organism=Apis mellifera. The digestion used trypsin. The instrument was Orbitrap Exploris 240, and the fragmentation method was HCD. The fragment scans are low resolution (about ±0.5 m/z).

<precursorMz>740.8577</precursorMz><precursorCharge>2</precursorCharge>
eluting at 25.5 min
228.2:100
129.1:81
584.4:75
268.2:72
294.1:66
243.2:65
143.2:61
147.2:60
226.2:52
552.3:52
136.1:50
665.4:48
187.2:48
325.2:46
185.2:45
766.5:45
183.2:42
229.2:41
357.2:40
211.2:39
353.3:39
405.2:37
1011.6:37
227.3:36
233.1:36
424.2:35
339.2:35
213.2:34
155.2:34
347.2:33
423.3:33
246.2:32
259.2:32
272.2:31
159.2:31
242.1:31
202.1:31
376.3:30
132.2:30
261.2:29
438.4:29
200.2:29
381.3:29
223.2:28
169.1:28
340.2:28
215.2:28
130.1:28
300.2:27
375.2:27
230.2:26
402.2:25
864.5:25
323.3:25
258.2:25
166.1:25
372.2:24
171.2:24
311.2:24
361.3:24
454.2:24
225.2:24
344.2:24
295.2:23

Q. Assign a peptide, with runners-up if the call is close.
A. INNQNMTLEEFK 0.99

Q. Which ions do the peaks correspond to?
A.
129.1	y1-H2O
147.2	y1
200.2	a2
211.2	b2-NH3
228.2	b2
294.1	y2
325.2	b3-NH3
423.3	y3
552.3	y4
584.4	b5
665.4	y5
766.5	y6
1011.6	y8